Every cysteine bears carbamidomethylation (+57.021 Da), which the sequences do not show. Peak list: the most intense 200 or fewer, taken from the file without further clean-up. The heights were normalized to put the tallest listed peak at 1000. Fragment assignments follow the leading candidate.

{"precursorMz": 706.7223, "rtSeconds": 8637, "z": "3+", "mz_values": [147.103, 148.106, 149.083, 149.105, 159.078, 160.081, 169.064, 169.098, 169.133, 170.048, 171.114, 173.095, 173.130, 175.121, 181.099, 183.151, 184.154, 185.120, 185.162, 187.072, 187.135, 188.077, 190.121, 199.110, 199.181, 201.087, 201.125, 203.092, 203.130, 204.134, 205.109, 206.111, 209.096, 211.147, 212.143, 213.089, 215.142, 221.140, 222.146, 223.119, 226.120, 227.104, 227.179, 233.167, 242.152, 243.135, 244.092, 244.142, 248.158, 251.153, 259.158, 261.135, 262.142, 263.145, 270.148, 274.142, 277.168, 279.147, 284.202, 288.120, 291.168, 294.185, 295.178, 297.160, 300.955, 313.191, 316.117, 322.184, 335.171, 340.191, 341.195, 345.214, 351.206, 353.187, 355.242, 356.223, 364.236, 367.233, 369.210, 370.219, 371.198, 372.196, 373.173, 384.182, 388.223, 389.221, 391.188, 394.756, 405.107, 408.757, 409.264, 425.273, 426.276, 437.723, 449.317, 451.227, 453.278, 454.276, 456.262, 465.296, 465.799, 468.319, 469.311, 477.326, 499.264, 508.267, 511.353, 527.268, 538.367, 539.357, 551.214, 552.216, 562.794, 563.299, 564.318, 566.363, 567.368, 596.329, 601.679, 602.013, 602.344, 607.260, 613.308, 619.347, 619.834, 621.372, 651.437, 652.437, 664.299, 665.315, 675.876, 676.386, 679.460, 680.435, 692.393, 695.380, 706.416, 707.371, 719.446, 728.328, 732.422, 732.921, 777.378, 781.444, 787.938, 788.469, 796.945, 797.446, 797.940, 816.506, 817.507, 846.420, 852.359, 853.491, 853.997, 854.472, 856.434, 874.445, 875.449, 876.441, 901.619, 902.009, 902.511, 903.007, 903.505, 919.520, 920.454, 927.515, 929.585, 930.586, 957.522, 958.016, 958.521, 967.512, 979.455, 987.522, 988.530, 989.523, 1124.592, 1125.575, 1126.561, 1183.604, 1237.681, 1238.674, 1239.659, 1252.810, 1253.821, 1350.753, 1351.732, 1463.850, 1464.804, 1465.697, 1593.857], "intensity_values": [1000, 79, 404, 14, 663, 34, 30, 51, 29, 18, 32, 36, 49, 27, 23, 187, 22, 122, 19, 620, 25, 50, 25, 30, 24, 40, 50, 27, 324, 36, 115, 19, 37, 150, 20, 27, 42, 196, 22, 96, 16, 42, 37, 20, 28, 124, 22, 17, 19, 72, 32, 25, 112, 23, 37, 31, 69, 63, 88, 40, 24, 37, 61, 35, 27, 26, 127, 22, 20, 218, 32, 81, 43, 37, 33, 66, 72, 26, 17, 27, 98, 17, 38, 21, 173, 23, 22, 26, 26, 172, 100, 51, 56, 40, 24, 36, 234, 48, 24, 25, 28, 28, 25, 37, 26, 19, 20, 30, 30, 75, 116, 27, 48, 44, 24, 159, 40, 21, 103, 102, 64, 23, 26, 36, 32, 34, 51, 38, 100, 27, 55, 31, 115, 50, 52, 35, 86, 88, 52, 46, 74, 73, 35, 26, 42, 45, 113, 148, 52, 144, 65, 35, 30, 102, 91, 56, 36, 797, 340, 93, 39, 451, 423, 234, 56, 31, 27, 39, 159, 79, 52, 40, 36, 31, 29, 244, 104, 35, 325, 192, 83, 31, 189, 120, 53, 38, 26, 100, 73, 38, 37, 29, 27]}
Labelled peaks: 262.142 y2; 391.188 y3; 551.214 y4; 664.299 y5; 777.378 y6; 874.445 y7; 437.723 y7 2+; 987.522 y8; 1124.592 y9; 562.794 y9 2+; 1237.681 y10; 619.347 y10 2+; 1350.753 y11; 675.876 y11 2+; 1463.850 y12; 732.422 y12 2+; 796.945 y13 2+; 853.491 y14 2+; 902.009 y15 2+; 601.679 y15 3+; 187.072 b2; 316.117 b3; 373.173 y3-H2O; 856.434 y7-H2O; 787.938 y13-H2O 2+; 957.522 y16-H2O 2+; 169.064 b2-H2O; 159.078 a2; 288.120 a3; 340.191 internal EPL; 356.223 internal LEI; 364.236 internal ILH; 405.107 internal CED; 613.308 internal PLLCE; 728.328 internal PLLCED; 160.081 a2 iso1; 188.077 b2 iso1; 263.145 y2 iso1; 341.195 internal EPL iso1; 552.216 y4 iso1; 563.299 y9 2+ iso1; 602.013 y15 3+ iso1; 602.344 y15 3+ iso2; 732.921 y12 2+ iso1; 797.446 y13 2+ iso1; 853.997 y14 2+ iso1; 875.449 y7 iso1; 902.511 y15 2+ iso1; 903.007 y15 2+ iso2; 903.505 y15 2+ iso3; 958.016 y16-H2O 2+ iso1; 958.521 y16-H2O 2+ iso2; 988.530 y8 iso1
Rank 1: DAEPLEIILHLPLLCEDK, confident
Modifications: only the fixed ones
Formula: C95H156N22O30S
Monoisotopic mass: 2117.1078 Da
Error: +17.6 ppm
Bond coverage: 15 of 17
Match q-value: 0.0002
Protein match: NHP2-like protein 1 (SNU13, P55769)
Residues: 59-76
Protein's organism: Homo sapiens
Observed mass: 2117.145 Da
Termini: one end was not made by the enzyme
Order not fixed by the main ion series: D1-A2, D17-K18

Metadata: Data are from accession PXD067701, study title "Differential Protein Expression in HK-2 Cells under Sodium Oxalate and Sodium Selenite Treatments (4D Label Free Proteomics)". The sample under study is from Homo sapiens. Conditions of this sample: strain: HK-2; material: cells. Digestion of the proteins employed trypsin. Instrument: Q Exactive, HCD.